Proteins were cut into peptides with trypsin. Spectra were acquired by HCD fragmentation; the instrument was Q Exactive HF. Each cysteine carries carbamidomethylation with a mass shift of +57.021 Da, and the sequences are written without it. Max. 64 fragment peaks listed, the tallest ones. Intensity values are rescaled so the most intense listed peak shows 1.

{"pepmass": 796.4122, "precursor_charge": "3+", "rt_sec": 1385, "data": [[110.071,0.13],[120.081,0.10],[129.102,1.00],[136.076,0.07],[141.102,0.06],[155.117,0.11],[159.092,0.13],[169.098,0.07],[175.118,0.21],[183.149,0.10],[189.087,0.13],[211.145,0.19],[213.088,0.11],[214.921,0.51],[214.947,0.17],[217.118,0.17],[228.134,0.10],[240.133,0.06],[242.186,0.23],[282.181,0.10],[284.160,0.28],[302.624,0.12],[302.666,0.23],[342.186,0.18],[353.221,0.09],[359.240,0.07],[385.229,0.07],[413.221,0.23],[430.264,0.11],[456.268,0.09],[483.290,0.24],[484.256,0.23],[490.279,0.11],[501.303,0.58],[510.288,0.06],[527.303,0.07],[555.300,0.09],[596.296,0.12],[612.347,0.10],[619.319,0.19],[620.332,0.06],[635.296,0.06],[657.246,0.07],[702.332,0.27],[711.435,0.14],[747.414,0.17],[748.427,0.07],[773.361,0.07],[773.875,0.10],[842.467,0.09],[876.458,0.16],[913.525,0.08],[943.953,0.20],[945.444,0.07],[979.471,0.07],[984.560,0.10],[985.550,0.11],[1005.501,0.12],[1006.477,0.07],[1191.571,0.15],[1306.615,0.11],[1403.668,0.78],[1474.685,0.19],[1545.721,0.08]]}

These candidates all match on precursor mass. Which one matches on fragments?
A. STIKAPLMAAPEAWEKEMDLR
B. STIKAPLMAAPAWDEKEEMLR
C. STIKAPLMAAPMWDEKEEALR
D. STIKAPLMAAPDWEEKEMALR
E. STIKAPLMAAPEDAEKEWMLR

Choice D (STIKAPLMAAPDWEEKEMALR). b and y ion matches: 16 for A, 16 for B, 17 for C, 24 for D and 16 for E.

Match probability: 0.99
Annotation: 141.102: int(AP-CO); 159.092: W immonium; 169.098: int(AP); 175.118: y1; 183.149: int(PL-CO); 189.087: b2; 211.145: int(PL); 213.088: int(PD); 240.133: int(AAP); 242.186: int(IK); 282.181: int(APL); 284.160: b3-H2O; 342.186: int(PLM); 359.240: y3; 413.221: int(APLM); 430.264: b4; 483.290: b5-H2O; 484.256: int(PLMAA); 490.279: y4; 501.303: b5; 596.296: y9^2; 619.319: y5; 657.246: int(PDWEE); 702.332: y11^2; 711.435: b7; 747.414: y6; 773.361: y13^2; 842.467: b8; 876.458: y7; 913.525: b9; 943.953: y16^2; 979.471: y17^2; 984.560: b10; 1005.501: y8; 1006.477: b18-NH3^2; 1191.571: y9; 1306.615: y10; 1403.668: y11; 1474.685: y12; 1545.721: y13